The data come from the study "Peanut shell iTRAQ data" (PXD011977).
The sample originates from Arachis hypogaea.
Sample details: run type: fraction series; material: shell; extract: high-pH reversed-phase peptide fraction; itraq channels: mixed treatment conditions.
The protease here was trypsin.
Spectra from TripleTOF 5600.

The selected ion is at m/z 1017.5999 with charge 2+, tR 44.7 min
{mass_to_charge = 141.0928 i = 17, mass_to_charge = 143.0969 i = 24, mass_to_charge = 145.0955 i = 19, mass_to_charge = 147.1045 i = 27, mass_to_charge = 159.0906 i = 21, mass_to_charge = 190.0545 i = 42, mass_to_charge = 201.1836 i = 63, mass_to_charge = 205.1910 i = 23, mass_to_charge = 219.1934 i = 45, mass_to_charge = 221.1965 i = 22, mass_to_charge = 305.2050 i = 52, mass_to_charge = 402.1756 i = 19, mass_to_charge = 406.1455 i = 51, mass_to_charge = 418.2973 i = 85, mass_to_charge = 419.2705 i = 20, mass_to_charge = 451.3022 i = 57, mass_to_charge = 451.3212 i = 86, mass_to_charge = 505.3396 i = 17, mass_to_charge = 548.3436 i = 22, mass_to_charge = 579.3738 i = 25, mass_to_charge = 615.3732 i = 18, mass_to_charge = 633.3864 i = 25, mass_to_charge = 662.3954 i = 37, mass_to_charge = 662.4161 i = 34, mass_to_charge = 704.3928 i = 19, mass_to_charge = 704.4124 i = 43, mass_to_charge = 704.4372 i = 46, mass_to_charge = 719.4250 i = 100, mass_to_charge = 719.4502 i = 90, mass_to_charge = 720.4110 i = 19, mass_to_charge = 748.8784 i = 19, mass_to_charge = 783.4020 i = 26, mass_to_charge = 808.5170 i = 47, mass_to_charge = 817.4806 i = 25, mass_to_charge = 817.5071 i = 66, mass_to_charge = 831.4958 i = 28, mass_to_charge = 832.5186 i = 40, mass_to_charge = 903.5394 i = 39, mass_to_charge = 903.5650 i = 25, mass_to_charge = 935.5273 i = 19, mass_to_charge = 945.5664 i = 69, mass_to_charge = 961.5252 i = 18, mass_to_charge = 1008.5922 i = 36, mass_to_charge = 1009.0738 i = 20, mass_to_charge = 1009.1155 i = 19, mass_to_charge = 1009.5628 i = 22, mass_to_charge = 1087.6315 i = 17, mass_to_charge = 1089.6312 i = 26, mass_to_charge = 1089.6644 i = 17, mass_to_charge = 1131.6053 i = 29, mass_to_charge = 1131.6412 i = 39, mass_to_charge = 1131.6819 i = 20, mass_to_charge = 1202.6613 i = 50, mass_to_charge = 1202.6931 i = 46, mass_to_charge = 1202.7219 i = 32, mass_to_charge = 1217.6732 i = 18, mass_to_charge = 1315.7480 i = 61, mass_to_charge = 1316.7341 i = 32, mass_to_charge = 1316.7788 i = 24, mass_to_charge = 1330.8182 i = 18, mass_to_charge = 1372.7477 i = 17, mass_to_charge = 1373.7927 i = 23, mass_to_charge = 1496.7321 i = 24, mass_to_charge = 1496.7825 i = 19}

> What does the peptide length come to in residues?
Residues: 13.

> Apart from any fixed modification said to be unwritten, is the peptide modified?
Yes, it is modified: an iTRAQ 8-plex tag on the N-terminus and an iTRAQ 8-plex tag on K13.

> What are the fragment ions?
451.3212 y1, 662.4161 y3, 719.4250 y4, 832.5186 y5, 903.5650 y6, 1089.6312 y7, 1217.6732 y8, 418.2973 b1, 633.3864 b3, 704.4124 b4, 817.5071 b5, 945.5664 b6, 1131.6412 b7, 1202.6931 b8, 1315.7480 b9, 548.3436 y2-NH3, 615.3732 b3-H2O, 1008.5922 precursor-H2O++, 1009.0738 precursor-NH3++, 159.0906 Imm-W

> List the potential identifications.
[iTRAQ8plex]-LSQALQWAIGPNK[iTRAQ8plex]
Estimated confidence: very strong

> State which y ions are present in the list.
y1, y3, y4, y5, y6, y7 and y8.

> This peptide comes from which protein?
Saccharopine dehydrogenase NADP binding domain-containing protein (Ahy_A04g017594, A0A445DBJ9), residues 52 to 64.